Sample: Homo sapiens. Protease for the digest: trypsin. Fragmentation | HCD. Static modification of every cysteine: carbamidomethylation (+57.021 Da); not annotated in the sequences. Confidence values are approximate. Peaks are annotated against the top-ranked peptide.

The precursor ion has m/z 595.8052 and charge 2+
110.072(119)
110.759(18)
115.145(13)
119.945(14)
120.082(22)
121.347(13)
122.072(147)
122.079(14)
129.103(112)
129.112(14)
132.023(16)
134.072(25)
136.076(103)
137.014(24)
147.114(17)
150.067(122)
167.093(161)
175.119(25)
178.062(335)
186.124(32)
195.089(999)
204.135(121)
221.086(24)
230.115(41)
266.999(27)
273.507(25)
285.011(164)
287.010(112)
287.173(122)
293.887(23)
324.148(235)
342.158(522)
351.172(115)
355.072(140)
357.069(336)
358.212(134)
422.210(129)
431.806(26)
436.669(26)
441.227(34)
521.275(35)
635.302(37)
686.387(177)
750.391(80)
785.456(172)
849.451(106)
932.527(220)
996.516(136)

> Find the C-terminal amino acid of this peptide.
Residue: lysine (K).

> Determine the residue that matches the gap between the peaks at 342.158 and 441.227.
gap=99.069; residue=valine (V); residue mass=99.068

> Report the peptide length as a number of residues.
11 residues long.

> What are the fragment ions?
{"y1": 147.114, "y2": 204.135, "y3": 351.172, "y4": 422.210, "y5": 521.275, "y7": 750.391, "y8": 849.451, "y9": 996.516, "b2": 195.089, "b3": 342.158, "b4": 441.227, "y1-H2O": 129.103, "y2-H2O": 186.124, "y3-CH4SO": 287.173, "y4-CH4SO": 358.212, "y7-CH4SO": 686.387, "y8-CH4SO": 785.456, "y9-CH4SO": 932.527, "b3-H2O": 324.148, "a2": 167.093, "internal-TQ": 230.115, "immonium H": 110.072, "immonium F": 120.082}

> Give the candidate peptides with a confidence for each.
GHFVTQVAM[+15.9949]GK (confident)

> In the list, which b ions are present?
b2, b3 and b4.

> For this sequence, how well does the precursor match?
Error +3.8 ppm vs. calculated m/z 595.8030.

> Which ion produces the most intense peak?
The peak at m/z 195.089 is assigned to b2, which represents the first 2 residues (GH), charge 1+.